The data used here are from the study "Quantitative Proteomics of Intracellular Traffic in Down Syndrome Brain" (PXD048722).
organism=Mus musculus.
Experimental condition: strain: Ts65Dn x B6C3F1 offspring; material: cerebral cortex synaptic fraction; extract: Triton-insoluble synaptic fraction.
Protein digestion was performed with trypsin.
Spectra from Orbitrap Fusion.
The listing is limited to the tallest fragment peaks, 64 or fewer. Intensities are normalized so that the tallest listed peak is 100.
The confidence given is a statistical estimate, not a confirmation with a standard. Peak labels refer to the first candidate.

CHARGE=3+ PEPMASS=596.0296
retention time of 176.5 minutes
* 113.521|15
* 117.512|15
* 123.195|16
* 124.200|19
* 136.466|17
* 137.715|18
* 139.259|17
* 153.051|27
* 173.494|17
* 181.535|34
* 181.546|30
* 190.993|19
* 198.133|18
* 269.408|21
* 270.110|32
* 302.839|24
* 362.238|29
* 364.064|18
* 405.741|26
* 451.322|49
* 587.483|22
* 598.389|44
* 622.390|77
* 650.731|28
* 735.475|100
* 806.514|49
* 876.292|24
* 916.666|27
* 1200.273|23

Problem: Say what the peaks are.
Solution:
- int. GPD, 270.110
- b1, 362.238
- y4^2+, 405.741
- y1, 451.322
- y2, 598.389
- b3, 622.390
- b4, 735.475
- b5, 806.514

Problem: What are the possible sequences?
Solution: [+304.2071]-GIFLAIGPDFK[+304.2071]
Chance of being right: 0.99
Other possibilities: none

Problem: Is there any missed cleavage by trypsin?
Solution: Count: 0.